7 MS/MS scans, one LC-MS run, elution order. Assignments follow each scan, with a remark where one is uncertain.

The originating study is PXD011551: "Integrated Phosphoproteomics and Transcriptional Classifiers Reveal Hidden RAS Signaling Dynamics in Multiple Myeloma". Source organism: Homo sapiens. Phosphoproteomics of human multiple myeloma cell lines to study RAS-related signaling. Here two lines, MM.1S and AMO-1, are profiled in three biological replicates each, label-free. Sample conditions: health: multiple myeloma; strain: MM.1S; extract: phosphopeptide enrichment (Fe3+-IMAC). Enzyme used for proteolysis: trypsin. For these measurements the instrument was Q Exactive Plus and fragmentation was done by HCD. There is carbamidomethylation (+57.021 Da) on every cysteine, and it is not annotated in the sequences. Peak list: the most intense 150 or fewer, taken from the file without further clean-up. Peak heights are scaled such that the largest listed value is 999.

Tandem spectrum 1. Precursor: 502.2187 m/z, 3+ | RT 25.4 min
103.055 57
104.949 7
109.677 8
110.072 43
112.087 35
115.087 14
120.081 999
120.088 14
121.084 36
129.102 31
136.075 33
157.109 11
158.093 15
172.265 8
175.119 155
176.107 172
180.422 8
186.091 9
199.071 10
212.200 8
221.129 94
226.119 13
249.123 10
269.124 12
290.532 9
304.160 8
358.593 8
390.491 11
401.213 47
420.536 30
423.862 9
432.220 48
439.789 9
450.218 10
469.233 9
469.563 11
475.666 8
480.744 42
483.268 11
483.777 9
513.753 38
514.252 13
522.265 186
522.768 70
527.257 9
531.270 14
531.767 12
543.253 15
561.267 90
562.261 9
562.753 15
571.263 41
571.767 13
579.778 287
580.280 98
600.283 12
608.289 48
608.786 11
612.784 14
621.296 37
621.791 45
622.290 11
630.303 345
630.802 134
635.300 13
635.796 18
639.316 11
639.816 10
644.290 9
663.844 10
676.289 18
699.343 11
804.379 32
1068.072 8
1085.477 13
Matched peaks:
175.119: y1
304.160: y2
432.220: y3
561.267: y4
676.289: y5
804.379: y6
480.744: y7(2+)
571.263: y8(2+)
249.123: b2
157.109: y1-H2O
158.093: y1-NH3
543.253: y4-H2O
522.265: y8-H3PO4(2+)
579.778: y9-H3PO4(2+)
630.303: y10-H3PO4(2+)
221.129: a2
469.563: precursor-H3PO4(3+)
112.087: imm R-NH3
120.081: imm F
121.084: imm F iso1
522.768: y8-H3PO4(2+) iso1
571.767: y8(2+) iso1
580.280: y9-H3PO4(2+) iso1
630.802: y10-H3PO4(2+) iso1
Putative peptide: FTDT[Phospho]RKDEQER (prob. 0.99)
Mods: phosphorylation on T4
Precursor error: -0.8 ppm
Intensity explained: 74%
Backbone bonds with an ion: 9 of 10
Source protein: Elongation factor 2 (EEF2, P13639)

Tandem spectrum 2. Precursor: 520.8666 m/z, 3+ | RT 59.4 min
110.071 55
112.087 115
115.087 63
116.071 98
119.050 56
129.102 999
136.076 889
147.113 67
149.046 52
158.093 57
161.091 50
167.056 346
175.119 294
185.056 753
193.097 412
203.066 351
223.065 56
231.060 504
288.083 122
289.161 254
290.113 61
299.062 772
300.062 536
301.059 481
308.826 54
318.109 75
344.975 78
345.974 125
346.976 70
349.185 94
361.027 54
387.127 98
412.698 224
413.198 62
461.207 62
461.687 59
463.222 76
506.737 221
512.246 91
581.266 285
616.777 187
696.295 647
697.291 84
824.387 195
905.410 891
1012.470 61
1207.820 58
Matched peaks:
175.119: y1
349.185: y3
512.246: y4
461.687: y7(2+)
231.060: b2
288.083: b3
158.093: y1-NH3
581.266: y5-H3PO4
696.295: y6-H3PO4
824.387: y7-H3PO4
412.698: y7-H3PO4(2+)
463.222: y8-H3PO4(2+)
1012.470: y9-H3PO4
506.737: y9-H3PO4(2+)
616.777: y11-H3PO4(2+)
203.066: a2
112.087: imm R-NH3
136.076: imm Y
413.198: y7-H3PO4(2+) iso1
Putative peptide: DDGYSTKDS[Phospho]YSSR (prob. 0.98)
Mods: phosphorylation on S9
Precursor error: +0.2 ppm
Intensity explained: 40%
Backbone bonds with an ion: 6 of 12

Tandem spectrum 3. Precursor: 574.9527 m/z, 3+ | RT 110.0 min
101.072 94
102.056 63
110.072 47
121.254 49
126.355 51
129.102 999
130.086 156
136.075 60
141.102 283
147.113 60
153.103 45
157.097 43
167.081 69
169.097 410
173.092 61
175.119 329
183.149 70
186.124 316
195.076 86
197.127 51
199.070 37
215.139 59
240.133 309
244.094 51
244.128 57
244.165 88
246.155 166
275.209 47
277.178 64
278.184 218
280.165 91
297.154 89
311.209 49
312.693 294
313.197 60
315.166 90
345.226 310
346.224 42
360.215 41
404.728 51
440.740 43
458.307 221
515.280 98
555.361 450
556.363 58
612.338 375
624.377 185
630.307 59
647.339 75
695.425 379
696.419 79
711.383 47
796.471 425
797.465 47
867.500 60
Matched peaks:
175.119: y1
246.155: y2
345.226: y3
458.307: y4
555.361: y5
278.184: y5(2+)
186.124: b2
315.166: b3
515.280: b5
630.307: b6
624.377: y6-H3PO4
312.693: y6-H3PO4(2+)
695.425: y7-H3PO4
796.471: y8-H3PO4
867.500: y9-H3PO4
169.097: b2-NH3
297.154: b3-H2O
173.092: AT internal
244.094: DQ internal
244.128: ATA internal
101.072: imm Q
102.056: imm E
313.197: y6-H3PO4(2+) iso1
556.363: y5 iso1
Putative peptide: GKELSDQATAS[Phospho]PIVAR (prob. 0.99)
Mods: phosphorylation on S11
Precursor error: +0.8 ppm
Intensity explained: 56%
Backbone bonds with an ion: 9 of 15
Source protein: WD repeat-containing protein 44 (WDR44, Q5JSH3)

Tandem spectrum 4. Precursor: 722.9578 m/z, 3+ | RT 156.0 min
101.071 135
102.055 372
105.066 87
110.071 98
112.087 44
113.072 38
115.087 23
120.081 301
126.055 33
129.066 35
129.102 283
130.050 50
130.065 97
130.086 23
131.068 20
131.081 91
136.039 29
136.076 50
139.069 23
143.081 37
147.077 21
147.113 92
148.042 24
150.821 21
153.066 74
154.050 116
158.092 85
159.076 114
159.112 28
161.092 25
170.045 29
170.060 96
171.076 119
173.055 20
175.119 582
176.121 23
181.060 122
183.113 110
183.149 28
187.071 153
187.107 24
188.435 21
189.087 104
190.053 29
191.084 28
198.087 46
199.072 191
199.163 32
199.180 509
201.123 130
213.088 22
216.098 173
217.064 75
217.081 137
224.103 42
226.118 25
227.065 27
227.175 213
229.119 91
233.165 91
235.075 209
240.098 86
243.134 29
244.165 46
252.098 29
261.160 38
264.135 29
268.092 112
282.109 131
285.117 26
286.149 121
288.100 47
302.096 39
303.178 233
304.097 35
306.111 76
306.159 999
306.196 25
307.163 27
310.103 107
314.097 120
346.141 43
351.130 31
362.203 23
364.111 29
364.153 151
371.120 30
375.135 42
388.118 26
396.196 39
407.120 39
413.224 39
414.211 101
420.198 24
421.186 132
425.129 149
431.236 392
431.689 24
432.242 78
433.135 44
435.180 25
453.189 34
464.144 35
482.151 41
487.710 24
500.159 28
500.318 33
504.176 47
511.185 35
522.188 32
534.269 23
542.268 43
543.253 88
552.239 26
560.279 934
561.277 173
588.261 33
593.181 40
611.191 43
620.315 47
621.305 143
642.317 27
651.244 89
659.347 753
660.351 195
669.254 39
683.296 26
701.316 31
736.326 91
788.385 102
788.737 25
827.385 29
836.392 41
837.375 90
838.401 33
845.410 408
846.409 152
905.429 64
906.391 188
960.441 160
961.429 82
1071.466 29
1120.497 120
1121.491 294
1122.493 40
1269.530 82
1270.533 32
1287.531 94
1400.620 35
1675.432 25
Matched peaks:
175.119: y1
303.178: y2
431.236: y3
560.279: y4
659.347: y5
788.385: y6
845.410: y7
960.441: y8
159.076: b2
306.111: b3
522.188: b5
669.254: b6
158.092: y1-NH3
286.149: y2-NH3
413.224: y3-H2O
414.211: y3-NH3
542.268: y4-H2O
543.253: y4-NH3
642.317: y5-NH3
1071.466: y9-H2O
1400.620: y12-H3PO4
288.100: b3-H2O
375.135: b4-H2O
504.176: b5-H2O
651.244: b6-H2O
131.081: a2
302.096: EDG internal
346.141: SEF-H2O internal
364.153: SEF internal
511.185: M[Oxidation]SEF internal
101.071: imm Q
102.055: imm E
112.087: imm R-NH3
120.081: imm F
176.121: y1 iso1
432.242: y3 iso1
660.351: y5 iso1
846.409: y7 iso1
Putative peptide: ASM[Oxidation]SEFLES[Phospho]EDGEVEQQR (prob. 0.99)
Mods: oxidation on M3 and phosphorylation on S9
Precursor error: +2.6 ppm
Intensity explained: 42%
Backbone bonds with an ion: 12 of 17
Source protein: Polycomb protein SUZ12 (SUZ12, Q15022)

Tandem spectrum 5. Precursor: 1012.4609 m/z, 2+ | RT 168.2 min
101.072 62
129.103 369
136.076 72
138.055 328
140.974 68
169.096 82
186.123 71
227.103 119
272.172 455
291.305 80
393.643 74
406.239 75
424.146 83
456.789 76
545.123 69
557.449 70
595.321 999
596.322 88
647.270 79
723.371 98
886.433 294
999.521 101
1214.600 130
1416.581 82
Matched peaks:
272.172: y2
595.321: y5
723.371: y6
886.433: y7
999.521: y8
1214.600: y10
227.103: PE internal
136.076: imm Y
596.322: y5 iso1
Putative peptide: ASQS[Phospho]AGDINTIYQPPEPR (prob. 0.60); AS[Phospho]QSAGDINTIYQPPEPR (prob. 0.30)
Source protein: Mitogen-activated protein kinase kinase kinase 3 (MAP3K3, Q99759)

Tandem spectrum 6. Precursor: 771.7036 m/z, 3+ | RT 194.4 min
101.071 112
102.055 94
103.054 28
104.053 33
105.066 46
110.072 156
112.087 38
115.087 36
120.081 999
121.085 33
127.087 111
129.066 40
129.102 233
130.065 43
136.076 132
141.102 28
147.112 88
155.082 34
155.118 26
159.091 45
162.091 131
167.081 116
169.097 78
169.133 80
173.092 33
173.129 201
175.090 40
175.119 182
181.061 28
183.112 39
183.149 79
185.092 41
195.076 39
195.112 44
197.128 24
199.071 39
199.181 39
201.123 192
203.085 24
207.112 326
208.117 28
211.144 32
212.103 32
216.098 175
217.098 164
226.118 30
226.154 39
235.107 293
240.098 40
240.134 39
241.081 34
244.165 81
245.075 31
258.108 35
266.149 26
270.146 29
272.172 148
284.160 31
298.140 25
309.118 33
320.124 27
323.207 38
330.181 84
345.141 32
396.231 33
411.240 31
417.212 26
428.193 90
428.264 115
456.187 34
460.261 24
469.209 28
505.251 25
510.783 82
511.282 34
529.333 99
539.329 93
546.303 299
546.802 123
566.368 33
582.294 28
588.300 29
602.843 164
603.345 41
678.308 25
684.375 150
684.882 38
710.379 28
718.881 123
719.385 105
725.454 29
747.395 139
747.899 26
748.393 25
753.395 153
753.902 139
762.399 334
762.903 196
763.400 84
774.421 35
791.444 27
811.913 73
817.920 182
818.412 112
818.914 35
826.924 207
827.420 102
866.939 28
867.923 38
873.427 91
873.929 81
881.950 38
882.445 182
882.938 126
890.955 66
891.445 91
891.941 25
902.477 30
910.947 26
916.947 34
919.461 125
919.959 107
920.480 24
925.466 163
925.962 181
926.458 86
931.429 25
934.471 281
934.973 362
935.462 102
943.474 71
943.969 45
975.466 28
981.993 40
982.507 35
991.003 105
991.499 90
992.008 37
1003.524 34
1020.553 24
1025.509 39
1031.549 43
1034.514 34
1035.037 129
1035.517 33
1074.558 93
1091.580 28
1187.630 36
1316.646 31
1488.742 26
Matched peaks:
175.119: y1
272.172: y2
396.231: y6(2+)
460.261: y7(2+)
1020.553: y8
510.783: y8(2+)
546.303: y9(2+)
602.843: y10(2+)
684.375: y11(2+)
235.107: b2
774.421: y6-NH3
902.477: y7-NH3
1003.524: y8-NH3
718.881: y12-H3PO4(2+)
762.399: y13-H3PO4(2+)
826.924: y14-H3PO4(2+)
890.955: y15-H3PO4(2+)
931.429: y15-NH3(2+)
934.471: y16-H3PO4(2+)
991.003: y17-H3PO4(2+)
217.098: b2-H2O
330.181: b3-H2O
417.212: b4-H2O
207.112: a2
155.082: AT-H2O internal
173.092: AT internal
173.129: SL-CO internal
183.112: SL-H2O internal
201.123: SL internal
216.098: SQ internal
240.098: QE-H2O internal
258.108: QE internal
345.141: SQE internal
101.071: imm Q
102.055: imm E
112.087: imm R-NH3
120.081: imm F
136.076: imm Y
121.085: imm F iso1
208.117: a2 iso1
511.282: y8(2+) iso1
546.802: y9(2+) iso1
603.345: y10(2+) iso1
684.882: y11(2+) iso1
719.385: y12-H3PO4(2+) iso1
762.903: y13-H3PO4(2+) iso1
763.400: y13-H3PO4(2+) iso2
827.420: y14-H3PO4(2+) iso1
934.973: y16-H3PO4(2+) iso1
991.499: y17-H3PO4(2+) iso1
992.008: y17-H3PO4(2+) iso2
Putative peptide: FSLSQESS[Phospho]YIATQYSLRPR (prob. 0.85); FSLSQES[Phospho]SYIATQYSLRPR (prob. 0.15)
Mods: phosphorylation on S8
Precursor error: +2.2 ppm
Intensity explained: 52%
Backbone bonds with an ion: 9 of 18
Source protein: Delta(14)-sterol reductase LBR (LBR, Q14739)

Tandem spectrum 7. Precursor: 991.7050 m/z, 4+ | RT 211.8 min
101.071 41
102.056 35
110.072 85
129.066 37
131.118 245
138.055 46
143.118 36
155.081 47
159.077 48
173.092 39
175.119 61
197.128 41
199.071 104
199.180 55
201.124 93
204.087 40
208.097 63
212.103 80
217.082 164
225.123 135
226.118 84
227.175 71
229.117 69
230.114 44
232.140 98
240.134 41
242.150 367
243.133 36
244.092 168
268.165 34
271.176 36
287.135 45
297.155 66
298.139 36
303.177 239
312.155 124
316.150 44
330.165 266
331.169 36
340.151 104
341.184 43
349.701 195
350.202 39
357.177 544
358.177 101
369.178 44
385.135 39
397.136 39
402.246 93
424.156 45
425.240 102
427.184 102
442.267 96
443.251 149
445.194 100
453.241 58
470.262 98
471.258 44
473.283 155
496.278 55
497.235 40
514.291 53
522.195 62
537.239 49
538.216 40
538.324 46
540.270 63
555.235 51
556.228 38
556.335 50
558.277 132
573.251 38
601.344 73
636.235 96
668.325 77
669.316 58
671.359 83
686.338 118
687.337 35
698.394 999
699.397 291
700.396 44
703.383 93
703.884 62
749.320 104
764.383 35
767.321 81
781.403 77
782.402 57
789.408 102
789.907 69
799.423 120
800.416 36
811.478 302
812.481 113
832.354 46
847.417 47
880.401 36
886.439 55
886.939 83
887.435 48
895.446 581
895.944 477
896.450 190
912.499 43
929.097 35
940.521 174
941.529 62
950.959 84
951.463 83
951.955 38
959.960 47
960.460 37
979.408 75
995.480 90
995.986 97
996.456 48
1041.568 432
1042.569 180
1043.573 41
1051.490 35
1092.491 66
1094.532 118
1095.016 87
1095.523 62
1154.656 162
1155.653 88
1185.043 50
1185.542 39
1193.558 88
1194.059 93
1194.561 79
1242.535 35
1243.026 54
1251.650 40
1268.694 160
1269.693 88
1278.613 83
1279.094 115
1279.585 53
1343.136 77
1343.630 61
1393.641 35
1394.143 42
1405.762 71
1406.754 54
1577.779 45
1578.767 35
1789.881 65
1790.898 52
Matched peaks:
175.119: y1
232.140: y2
303.177: y3
402.246: y4
473.283: y5
601.344: y6
698.394: y7
349.701: y7(2+)
811.478: y8
940.521: y9
1041.568: y10
1154.656: y11
1268.694: y12
1405.762: y13
703.383: y13(2+)
789.408: y15(2+)
1789.881: y17
895.446: y17(2+)
959.960: y18(2+)
995.480: y19(2+)
242.150: b2
357.177: b3
470.262: b4
686.338: b6
799.423: b7
912.499: b8
341.184: y7-NH3(2+)
886.439: y17-H2O(2+)
886.939: y17-NH3(2+)
950.959: y18-H2O(2+)
1051.490: y20-NH3(2+)
1242.535: y23-H2O(2+)
225.123: b2-NH3
340.151: b3-NH3
540.270: b5-NH3
668.325: b6-H2O
669.316: b6-NH3
781.403: b7-H2O
1251.650: b13-H3PO4
442.267: a4
129.066: GA internal
199.071: SE-H2O internal
199.180: LL-CO internal
201.124: IS internal
217.082: SE internal
226.118: PQ internal
227.175: LL internal
229.117: DI internal
243.133: EL internal
244.092: QD internal
297.155: PQA internal
298.139: AEP internal
312.155: ISE-H2O internal
316.150: DIS internal
330.165: ISE internal
385.135: PDGD internal
424.156: GDHN internal
427.184: EAEP internal
443.251: ISEL internal
445.194: DISE internal
522.195: PDGDH internal
636.235: PDGDHN internal
101.071: imm Q
102.056: imm E
110.072: imm H
331.169: ISE internal iso1
350.202: y7(2+) iso1
358.177: b3 iso1
687.337: b6 iso1
699.397: y7 iso1
700.396: y7 iso2
703.884: y13(2+) iso1
782.402: b7-H2O iso1
789.907: y15(2+) iso1
812.481: y8 iso1
887.435: y17-NH3(2+) iso1
895.944: y17(2+) iso1
896.450: y17(2+) iso2
941.529: y9 iso1
951.463: y18-H2O(2+) iso1
960.460: y18(2+) iso1
995.986: y19(2+) iso1
1042.569: y10 iso1
1043.573: y10 iso2
1155.653: y11 iso1
1243.026: y23-H2O(2+) iso1
1269.693: y12 iso1
1406.754: y13 iso1
1790.898: y17 iso1
Putative peptide: LQDISELLAT[Phospho]GAGLSES[Phospho]EAEPDGDHNITELPQAVAGR (prob. 0.35); LQDISELLATGAGLS[Phospho]ES[Phospho]EAEPDGDHNITELPQAVAGR (prob. 0.30); LQDISELLAT[Phospho]GAGLS[Phospho]ESEAEPDGDHNITELPQAVAGR (prob. 0.30)
Source protein: Suppressor of SWI4 1 homolog (PPAN, Q9NQ55)